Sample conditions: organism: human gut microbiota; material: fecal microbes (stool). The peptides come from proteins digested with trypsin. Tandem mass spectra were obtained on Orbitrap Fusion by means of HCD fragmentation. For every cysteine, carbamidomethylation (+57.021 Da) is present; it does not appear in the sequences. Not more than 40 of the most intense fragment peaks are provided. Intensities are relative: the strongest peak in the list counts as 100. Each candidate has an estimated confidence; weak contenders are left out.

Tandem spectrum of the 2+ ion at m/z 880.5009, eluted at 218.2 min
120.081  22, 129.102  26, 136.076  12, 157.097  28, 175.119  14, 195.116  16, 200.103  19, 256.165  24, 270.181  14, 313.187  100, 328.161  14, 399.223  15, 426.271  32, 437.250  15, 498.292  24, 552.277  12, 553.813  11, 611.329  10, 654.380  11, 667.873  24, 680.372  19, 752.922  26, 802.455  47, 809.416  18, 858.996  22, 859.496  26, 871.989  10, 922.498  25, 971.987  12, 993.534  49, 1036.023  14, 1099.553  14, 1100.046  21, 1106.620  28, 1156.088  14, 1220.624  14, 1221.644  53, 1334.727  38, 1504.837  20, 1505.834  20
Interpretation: (carb)-LVGLLDLALEKDYVR 85%
Modified residues: carbamylation on the N-terminus
Elemental formula: C80H134N20O24
Monoisotopic mass: 1758.9880 Da
Explained intensity: 75%
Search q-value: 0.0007
Observed mass: 1758.987 Da
Fragment annotation:
175.119  y1
437.250  y3
552.277  y4
680.372  y5
809.416  y6
922.498  y7
993.534  y8
1106.620  y9
553.813  y9^2+
1221.644  y10
611.329  y10^2+
1334.727  y11
667.873  y11^2+
1504.837  y13
752.922  y13^2+
802.455  y14^2+
157.097  b1
256.165  b2
313.187  b3
426.271  b4
654.380  b6
129.102  a1
871.989  p-17^2+
270.181  VGL internal
399.223  GLLD internal
136.076  immonium Y
1505.834  y13 isotope